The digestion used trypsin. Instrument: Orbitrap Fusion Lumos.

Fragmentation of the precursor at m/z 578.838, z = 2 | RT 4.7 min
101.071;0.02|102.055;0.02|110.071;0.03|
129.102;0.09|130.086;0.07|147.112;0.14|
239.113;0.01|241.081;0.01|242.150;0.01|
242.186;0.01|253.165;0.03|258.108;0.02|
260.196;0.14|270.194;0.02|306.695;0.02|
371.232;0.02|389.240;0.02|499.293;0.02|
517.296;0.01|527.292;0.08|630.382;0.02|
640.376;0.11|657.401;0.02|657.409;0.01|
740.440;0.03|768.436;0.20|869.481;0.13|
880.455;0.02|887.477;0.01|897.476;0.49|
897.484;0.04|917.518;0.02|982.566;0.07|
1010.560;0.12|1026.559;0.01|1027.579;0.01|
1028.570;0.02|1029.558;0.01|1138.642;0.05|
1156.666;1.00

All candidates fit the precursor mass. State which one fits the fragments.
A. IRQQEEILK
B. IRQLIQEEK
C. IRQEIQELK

IRQEIQELK, option C. b and y ions with a match: 6 for A, 4 for B and 12 for C.

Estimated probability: 0.99
Peak labels: imm. Q at 101.071, imm. E at 102.055, y1-H2O at 129.102, y1-NH3 at 130.086, y1 at 147.112, int IQ at 242.150, y2-H2O at 242.186, b2-NH3 at 253.165, int QE at 258.108, y2 at 260.196, b2 at 270.194, y3-H2O at 371.232, y3 at 389.240, y4 at 517.296, b4 at 527.292, y5 at 630.382, b5 at 640.376, a6 at 740.440, b6 at 768.436, a7 at 869.481, b7-NH3 at 880.455, y7 at 887.477, b7 at 897.476, a8 at 982.566, b8 at 1010.560, y8-NH3 at 1026.559, p at 1156.666